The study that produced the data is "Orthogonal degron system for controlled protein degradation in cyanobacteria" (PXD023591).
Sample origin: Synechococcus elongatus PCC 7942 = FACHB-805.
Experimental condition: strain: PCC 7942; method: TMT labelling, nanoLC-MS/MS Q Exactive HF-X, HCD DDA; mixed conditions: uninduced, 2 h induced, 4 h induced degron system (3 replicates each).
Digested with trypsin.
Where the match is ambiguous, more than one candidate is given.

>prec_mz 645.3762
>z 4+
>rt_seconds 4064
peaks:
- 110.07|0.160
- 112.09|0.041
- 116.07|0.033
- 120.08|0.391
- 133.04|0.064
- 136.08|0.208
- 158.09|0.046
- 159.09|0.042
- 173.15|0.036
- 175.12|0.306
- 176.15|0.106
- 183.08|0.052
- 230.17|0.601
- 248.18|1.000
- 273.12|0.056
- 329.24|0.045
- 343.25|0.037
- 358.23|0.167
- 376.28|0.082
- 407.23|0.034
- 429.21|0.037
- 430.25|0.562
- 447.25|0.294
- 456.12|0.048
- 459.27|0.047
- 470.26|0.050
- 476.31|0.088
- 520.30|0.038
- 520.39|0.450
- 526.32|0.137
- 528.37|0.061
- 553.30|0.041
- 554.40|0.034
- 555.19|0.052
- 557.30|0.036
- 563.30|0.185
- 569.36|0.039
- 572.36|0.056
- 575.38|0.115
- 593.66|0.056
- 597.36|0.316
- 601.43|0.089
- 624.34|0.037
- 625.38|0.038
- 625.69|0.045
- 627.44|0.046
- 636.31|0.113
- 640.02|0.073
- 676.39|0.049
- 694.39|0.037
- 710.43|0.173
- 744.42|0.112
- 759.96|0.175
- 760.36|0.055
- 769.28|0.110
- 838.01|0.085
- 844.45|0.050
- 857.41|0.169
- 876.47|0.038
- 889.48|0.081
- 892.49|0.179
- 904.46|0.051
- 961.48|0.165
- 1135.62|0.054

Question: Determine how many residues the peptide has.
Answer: Length: 20 residues.

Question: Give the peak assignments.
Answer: cleaved tag (230.17), imm. F (120.08), b4 (597.36), y1 (175.12), imm. Y (136.08), y8 (892.49), y12++ (759.96), y11++ (710.43), b1 (358.23), b7 (961.48), b3 (526.32), b5 (744.42), y14++ (838.01), imm. C(cam) (133.04), internal-GLK[TMT6plex] (528.37), b6 (904.46), y1-NH3 (158.09), internal-VGLK[TMT6plex] (627.44), imm. R-NH3 (112.09), a4 (569.36), y9++ (625.38), a6 (876.47), y6 (694.39)

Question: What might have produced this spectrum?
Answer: [TMT6plex]-QPAAFC[Carbamidomethyl]GVVGLK[TMT6plex]PTYGLVSR, probability 0.90

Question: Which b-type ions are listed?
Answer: b1, b3, b4, b5, b6 and b7.

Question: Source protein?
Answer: Glutamyl-tRNA(Gln) amidotransferase subunit A (gatA, Q31LC2), residues 177 to 196; the same sequence is also encoded elsewhere (other genes: 1).